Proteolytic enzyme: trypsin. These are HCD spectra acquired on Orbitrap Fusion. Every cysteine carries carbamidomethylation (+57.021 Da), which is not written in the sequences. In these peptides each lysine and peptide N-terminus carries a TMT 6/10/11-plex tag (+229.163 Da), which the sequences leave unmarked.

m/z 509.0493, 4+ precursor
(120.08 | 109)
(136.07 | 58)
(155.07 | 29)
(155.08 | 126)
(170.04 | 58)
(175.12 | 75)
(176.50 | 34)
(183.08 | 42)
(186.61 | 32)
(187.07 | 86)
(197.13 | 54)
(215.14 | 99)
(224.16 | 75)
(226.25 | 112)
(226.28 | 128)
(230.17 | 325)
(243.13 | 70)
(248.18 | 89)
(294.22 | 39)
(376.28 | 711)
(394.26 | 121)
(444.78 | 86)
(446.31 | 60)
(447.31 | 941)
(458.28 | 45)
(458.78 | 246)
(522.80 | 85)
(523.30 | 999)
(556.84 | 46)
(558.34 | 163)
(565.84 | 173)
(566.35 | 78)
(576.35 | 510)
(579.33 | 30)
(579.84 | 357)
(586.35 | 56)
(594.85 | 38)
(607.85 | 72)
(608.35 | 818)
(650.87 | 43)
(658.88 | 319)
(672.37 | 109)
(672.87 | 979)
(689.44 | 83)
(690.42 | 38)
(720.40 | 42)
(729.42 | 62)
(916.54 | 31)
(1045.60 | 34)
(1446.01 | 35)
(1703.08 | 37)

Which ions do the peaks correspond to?
* 187.07 = int(GE)
* 215.14 = int(EL-28)
* 224.16 = y2^2
* 230.17 = cleaved tag
* 243.13 = int(EL)
* 294.22 = b1^2
* 376.28 = y1
* 394.26 = b3^2
* 447.31 = y2
* 458.78 = b4^2
* 523.30 = b5^2
* 558.34 = y3-18
* 576.35 = y3
* 579.84 = b6^2
* 608.35 = b7^2
* 672.87 = b8^2
* 689.44 = y4
* 729.42 = b9^2
* 916.54 = b4
* 1045.60 = b5

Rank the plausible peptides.
KAEEELGELEAK (prob. 99%)

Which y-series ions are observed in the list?
y1, y2, y3 and y4.

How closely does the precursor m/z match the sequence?
The calculated m/z equals 509.0488; accordingly, the error equals +1.0 ppm.

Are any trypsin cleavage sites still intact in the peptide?
missed=1; after K1.